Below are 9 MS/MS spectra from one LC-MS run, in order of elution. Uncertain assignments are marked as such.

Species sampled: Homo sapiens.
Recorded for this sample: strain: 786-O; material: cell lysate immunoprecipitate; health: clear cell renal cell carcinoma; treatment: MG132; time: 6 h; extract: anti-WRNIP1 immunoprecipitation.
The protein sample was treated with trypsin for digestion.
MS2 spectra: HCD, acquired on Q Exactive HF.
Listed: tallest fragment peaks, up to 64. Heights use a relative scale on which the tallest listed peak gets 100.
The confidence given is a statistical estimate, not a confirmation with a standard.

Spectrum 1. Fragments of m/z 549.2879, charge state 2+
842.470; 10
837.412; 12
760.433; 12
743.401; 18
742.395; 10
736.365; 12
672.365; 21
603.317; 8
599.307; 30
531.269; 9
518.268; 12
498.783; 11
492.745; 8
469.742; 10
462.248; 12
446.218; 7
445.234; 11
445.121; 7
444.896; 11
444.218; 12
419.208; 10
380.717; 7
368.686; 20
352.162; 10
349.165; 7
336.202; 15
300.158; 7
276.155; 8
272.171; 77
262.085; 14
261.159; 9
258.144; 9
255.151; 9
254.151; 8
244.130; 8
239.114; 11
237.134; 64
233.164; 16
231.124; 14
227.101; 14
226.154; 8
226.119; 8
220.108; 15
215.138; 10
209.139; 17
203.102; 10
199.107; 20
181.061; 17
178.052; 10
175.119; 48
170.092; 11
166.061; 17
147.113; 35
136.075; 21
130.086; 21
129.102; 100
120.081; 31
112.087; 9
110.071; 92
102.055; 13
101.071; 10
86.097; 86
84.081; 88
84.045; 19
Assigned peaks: 86.097 [imm. L/I], 110.071 [imm. H], 112.087 [imm. R-NH3], 120.081 [imm. F], 175.119 [y1], 233.164 [a2], 261.159 [b2], 300.158 [y4^2+], 349.165 [y2], 368.686 [y5^2+], 419.208 [y6^2+], 462.248 [y3], 492.745 [y7^2+], 599.307 [y4], 736.365 [y5], 837.412 [y6]
Peptide matches:
1. IFTHHLC(pam)R: 90%
Molecular formula: C49H76N16O11S
Explained intensity: 32%
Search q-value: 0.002
Measured neutral mass: 1096.561 Da
Stretches of unproven order: none

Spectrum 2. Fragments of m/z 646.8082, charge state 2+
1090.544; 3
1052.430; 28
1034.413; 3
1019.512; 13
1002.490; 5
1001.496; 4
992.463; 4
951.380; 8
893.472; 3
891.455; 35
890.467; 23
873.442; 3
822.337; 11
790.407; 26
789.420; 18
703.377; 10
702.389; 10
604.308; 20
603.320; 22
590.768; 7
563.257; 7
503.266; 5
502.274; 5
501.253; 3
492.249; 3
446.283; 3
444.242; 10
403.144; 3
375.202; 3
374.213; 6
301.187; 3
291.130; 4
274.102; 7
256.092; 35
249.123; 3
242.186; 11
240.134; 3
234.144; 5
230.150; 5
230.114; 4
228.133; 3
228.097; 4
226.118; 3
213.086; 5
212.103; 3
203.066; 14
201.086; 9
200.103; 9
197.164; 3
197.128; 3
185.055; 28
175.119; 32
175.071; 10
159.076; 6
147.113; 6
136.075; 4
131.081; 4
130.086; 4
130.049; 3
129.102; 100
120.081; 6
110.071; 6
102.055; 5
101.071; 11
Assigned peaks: 101.071 [imm. Q], 175.071 [a2], 175.119 [y1], 185.055 [b2-H2O], 203.066 [b2], 256.092 [b3-H2O], 274.102 [b3], 374.213 [y3], 403.144 [b4], 501.253 [y9-H2O^2+], 502.274 [y4], 603.320 [y5], 702.389 [y6], 789.420 [y7], 873.442 [y8-NH3], 890.467 [y8], 1001.496 [y9-H2O], 1002.490 [y9-NH3], 1019.512 [y9], 1090.544 [y10]
Peptide matches:
1. DSAQ(deam)TSVTQAQR: 95%
Molecular formula: C50H85N17O23
Explained intensity: 38%
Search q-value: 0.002
Measured neutral mass: 1291.602 Da
Stretches of unproven order: D1-S2, A10-Q11

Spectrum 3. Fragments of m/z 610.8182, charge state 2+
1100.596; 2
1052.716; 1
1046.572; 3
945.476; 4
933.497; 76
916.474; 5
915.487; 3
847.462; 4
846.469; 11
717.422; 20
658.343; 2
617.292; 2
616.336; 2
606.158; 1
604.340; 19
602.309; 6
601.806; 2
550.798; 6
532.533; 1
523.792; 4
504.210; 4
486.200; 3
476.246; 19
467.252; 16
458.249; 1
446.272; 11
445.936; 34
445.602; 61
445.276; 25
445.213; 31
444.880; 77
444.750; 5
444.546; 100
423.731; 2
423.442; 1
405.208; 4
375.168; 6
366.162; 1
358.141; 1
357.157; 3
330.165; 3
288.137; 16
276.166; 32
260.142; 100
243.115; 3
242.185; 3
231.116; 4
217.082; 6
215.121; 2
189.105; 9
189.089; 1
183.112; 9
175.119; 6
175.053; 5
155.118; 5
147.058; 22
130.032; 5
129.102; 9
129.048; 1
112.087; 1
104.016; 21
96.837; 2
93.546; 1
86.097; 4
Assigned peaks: 86.097 [imm. L/I], 112.087 [imm. R-NH3], 147.058 [a1], 175.119 [y1], 217.082 [internal SE], 242.185 [internal LK], 260.142 [a2], 276.166 [y2], 288.137 [b2], 330.165 [internal ISE], 357.157 [b3-H2O], 375.168 [b3], 405.208 [y3], 423.731 [y7^2+], 458.249 [y8-H2O^2+], 467.252 [y8^2+], 476.246 [y4], 486.200 [b4-H2O], 504.210 [b4], 523.792 [y9^2+], 601.806 [precursor-H2O^2+], 602.309 [precursor-NH3^2+], 604.340 [y5], 617.292 [b5], 717.422 [y6], 846.469 [y7], 915.487 [y8-H2O], 916.474 [y8-NH3], 933.497 [y8], 945.476 [b8], 1046.572 [y9]
Peptide matches:
1. C(pam)ISELKAETR: 90%
Molecular formula: C50H89N15O18S
Explained intensity: 48%
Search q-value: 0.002
Measured neutral mass: 1219.622 Da
Stretches of unproven order: none

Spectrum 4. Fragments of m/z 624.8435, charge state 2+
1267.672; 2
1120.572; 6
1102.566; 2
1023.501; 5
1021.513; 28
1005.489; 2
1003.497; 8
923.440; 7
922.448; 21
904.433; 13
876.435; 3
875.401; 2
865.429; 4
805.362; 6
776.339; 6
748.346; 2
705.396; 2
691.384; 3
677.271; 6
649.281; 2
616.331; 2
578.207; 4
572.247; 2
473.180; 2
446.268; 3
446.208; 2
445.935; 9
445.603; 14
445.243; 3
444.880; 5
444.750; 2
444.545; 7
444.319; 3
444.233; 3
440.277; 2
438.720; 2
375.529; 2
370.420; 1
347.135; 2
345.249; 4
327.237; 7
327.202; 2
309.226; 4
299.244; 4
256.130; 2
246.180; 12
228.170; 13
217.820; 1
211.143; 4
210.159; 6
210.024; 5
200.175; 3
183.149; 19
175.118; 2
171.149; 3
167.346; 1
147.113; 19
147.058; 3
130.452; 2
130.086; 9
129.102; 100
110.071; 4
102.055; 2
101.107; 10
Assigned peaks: 101.107 [a1], 129.102 [y1-H2O], 130.086 [y1-NH3], 147.113 [y1], 200.175 [a2], 210.159 [b2-H2O], 211.143 [b2-NH3], 228.170 [b2], 246.180 [y2], 299.244 [a3], 309.226 [b3-H2O], 327.237 [b3], 345.249 [y3], 347.135 [internal SC(cam)V], 444.319 [y4], 446.208 [internal SC(cam)VV], 616.331 [precursor-NH3^2+], 691.384 [y6], 805.362 [b7], 865.429 [y7], 876.435 [a8], 904.433 [b8], 922.448 [y8], 1003.497 [b9], 1021.513 [y9], 1102.566 [b10], 1120.572 [y10]
Peptide matches:
1. KVVGC(pam)SC(cam)VVVK: 90%
Molecular formula: C53H97N15O15S2
Explained intensity: 67%
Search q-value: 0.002
Measured neutral mass: 1247.672 Da
Stretches of unproven order: S6-C7

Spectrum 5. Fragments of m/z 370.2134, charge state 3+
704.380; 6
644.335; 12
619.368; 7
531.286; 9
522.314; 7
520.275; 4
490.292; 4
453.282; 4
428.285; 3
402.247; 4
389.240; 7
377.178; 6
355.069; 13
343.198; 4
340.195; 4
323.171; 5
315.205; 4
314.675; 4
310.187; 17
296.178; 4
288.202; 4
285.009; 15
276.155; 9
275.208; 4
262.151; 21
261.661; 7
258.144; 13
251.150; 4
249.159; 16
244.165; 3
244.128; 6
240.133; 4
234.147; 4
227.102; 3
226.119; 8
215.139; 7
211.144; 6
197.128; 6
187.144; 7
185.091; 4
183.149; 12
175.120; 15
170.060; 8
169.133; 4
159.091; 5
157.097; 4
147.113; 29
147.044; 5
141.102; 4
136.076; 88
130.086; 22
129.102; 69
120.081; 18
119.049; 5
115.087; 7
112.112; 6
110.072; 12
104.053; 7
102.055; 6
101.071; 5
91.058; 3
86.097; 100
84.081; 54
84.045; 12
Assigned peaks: 84.081 [imm. K-NH3], 86.097 [imm. L/I], 129.102 [y1-H2O], 130.086 [y1-NH3], 136.076 [imm. Y], 147.113 [y1], 249.159 [a2], 258.144 [y2-H2O], 276.155 [y2], 343.198 [internal KDV], 389.240 [y3], 490.292 [y4], 520.275 [b4], 704.380 [y6]
Peptide matches:
1. YLKDVTLQ(deam)K: 95%
Molecular formula: C51H85N11O16
Explained intensity: 55%
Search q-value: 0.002
Measured neutral mass: 1107.618 Da
Stretches of unproven order: Y1-K3

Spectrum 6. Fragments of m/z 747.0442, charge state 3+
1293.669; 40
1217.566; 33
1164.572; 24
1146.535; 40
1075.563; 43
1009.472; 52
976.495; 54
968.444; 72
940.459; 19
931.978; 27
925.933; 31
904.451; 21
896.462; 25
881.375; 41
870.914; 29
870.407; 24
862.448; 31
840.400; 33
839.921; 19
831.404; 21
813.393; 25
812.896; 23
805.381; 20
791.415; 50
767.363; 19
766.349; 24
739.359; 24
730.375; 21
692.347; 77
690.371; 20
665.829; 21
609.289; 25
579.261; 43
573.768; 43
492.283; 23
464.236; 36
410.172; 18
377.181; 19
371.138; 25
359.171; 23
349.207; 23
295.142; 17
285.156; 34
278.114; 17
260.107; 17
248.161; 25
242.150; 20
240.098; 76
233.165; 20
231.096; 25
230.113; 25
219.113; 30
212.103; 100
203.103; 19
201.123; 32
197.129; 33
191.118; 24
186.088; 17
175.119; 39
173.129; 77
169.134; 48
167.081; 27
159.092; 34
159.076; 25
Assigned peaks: 159.076 [b2], 169.134 [internal PV-CO], 186.088 [internal NA], 191.118 [internal AF-CO], 197.129 [internal PV], 203.103 [internal TT], 212.103 [b3-H2O], 219.113 [internal AF], 230.113 [b3], 242.150 [internal LQ], 248.161 [y2], 285.156 [internal VNA], 349.207 [y3], 359.171 [b4-H2O], 377.181 [b4], 464.236 [y4], 579.261 [y5], 692.347 [y6], 767.363 [y14-NH3^2+], 791.415 [y7], 831.404 [y15-NH3^2+], 839.921 [y15^2+], 862.448 [y8], 896.462 [y16^2+], 931.978 [y17^2+], 968.444 [b9], 976.495 [y9], 1075.563 [y10], 1164.572 [b11]
Peptide matches:
1. ASAFALQEQPVVNAVIDDTTK, carrying a sodium ion in place of a proton (+21.982 Da) at an undetermined site: 90%
Measured neutral mass: 2238.111 Da

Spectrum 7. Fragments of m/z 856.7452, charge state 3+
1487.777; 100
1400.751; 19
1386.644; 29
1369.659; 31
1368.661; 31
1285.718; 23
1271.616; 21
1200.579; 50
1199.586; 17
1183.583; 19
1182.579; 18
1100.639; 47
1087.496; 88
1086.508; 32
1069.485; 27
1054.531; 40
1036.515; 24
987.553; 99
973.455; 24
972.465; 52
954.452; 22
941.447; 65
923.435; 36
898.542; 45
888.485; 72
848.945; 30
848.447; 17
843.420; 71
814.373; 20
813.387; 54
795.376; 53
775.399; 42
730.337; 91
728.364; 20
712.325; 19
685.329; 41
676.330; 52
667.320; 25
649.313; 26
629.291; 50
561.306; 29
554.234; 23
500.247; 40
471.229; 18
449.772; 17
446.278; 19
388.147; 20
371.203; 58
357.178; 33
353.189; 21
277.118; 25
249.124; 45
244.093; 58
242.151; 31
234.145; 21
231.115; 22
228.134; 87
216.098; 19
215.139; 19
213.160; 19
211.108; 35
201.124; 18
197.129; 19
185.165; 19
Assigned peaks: 197.129 [internal LT-H2O], 215.139 [internal LT], 216.098 [internal QD-CO], 234.145 [y2], 242.151 [internal LQ], 244.093 [internal QD], 249.124 [a2], 277.118 [b2], 353.189 [y3-H2O], 357.178 [internal LQD], 371.203 [y3], 471.229 [b8^2+], 500.247 [y4], 554.234 [b5-H2O], 629.291 [y5], 649.313 [b11^2+], 667.320 [b6-H2O], 685.329 [b6], 712.325 [y6-H2O], 730.337 [y6], 795.376 [b7-H2O], 813.387 [b7], 843.420 [y7], 923.435 [b8-H2O], 941.447 [b8], 954.452 [y8-H2O], 972.465 [y8], 1036.515 [b9-H2O], 1054.531 [b9], 1069.485 [y9-H2O], 1087.496 [y9], 1182.579 [b10], 1183.583 [b10 isotope], 1200.579 [y10], 1271.616 [y11], 1368.661 [b12], 1369.659 [b12 isotope], 1386.644 [y12]
Peptide matches:
1. EFASHLQQLQDALN(deam)ELTEEHSK: 95%
Molecular formula: C110H170N30O41
Explained intensity: 60%
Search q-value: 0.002
Measured neutral mass: 2567.214 Da
Stretches of unproven order: E1-F2, A3-L6, S21-K22

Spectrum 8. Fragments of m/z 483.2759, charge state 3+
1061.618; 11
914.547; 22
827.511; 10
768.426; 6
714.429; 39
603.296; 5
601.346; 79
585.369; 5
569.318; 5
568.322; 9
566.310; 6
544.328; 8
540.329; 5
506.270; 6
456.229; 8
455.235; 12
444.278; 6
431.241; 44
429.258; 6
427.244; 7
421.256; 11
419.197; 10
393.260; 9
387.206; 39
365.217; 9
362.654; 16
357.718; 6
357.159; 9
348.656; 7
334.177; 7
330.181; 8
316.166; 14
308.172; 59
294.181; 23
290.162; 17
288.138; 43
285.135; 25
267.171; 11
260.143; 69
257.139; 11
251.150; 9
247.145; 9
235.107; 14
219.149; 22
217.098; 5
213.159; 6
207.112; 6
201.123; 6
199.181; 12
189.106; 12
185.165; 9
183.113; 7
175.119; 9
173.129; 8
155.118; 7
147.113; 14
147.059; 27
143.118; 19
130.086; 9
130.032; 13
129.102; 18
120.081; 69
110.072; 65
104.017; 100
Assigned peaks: 110.072 [imm. H], 120.081 [imm. F], 129.102 [y1-H2O], 130.086 [y1-NH3], 147.059 [a1], 147.113 [y1], 173.129 [internal SL-CO], 183.113 [internal SL-H2O], 185.165 [internal LV-CO], 201.123 [internal SL], 207.112 [internal FS-CO], 213.159 [internal LV], 217.098 [internal FS-H2O], 219.149 [internal VF-CO], 235.107 [internal FS], 247.145 [internal VF], 251.150 [internal LH], 257.139 [internal HF-CO], 260.143 [a2], 285.135 [internal HF], 288.138 [b2], 294.181 [y2], 308.172 [internal GLH], 316.166 [internal VFS-H2O], 334.177 [internal VFS], 357.718 [y6^2+], 387.206 [b3], 421.256 [internal IGLH], 431.241 [y3], 544.328 [y4], 601.346 [y5], 603.296 [b5-H2O], 714.429 [y6], 827.511 [y7], 914.547 [y8], 1061.618 [y9]
Peptide matches:
1. C(pam)LVFSLIGLHFK: 70%
Measured neutral mass: 1446.806 Da

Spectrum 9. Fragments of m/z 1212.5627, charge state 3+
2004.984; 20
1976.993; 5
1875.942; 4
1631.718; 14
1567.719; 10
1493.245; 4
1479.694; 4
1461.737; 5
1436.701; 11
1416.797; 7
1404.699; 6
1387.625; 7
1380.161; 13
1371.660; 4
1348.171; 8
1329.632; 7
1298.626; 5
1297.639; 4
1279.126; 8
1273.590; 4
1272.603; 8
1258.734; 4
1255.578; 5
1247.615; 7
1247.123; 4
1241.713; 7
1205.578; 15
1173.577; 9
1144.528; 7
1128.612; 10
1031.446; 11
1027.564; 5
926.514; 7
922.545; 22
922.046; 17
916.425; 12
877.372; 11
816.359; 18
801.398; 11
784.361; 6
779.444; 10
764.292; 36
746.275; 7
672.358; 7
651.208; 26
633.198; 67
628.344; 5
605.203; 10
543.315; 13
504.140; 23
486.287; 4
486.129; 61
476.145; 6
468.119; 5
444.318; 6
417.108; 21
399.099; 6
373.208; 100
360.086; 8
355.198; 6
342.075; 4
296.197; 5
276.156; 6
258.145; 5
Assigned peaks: 258.145 [y2-H2O], 276.156 [y2], 342.075 [b3-H2O], 355.198 [y3-H2O], 360.086 [b3], 373.208 [y3], 399.099 [b4-H2O], 417.108 [b4], 476.145 [a5], 486.129 [b5-H2O], 486.287 [y4], 504.140 [b5], 543.315 [y5], 633.198 [b6-H2O], 651.208 [b6], 672.358 [y6], 746.275 [b7-H2O], 764.292 [b7], 784.361 [y14-CH4SO^2+], 801.398 [y7], 816.359 [y14^2+], 877.372 [b8], 916.425 [y8], 1031.446 [y9], 1144.528 [y10], 1173.577 [y21-CH4SO^2+], 1205.578 [y21^2+], 1255.578 [y11-NH3], 1272.603 [y11], 1279.126 [y22^2+], 1297.639 [y23-CH4SO^2+], 1329.632 [y23^2+], 1371.660 [y24-NH3^2+], 1380.161 [y24^2+], 1387.625 [y12], 1404.699 [y25-CH4SO^2+], 1436.701 [y25^2+], 1479.694 [b13], 1493.245 [y26^2+], 1567.719 [y14-CH4SO], 1631.718 [y14], 1875.942 [b17], 1976.993 [a18], 2004.984 [b18]
Peptide matches:
1. C(pyrocam)SEGSFLLTTFPRPVTVEPM(ox)DQLDDEEGLPEK: 70%
Measured neutral mass: 3634.666 Da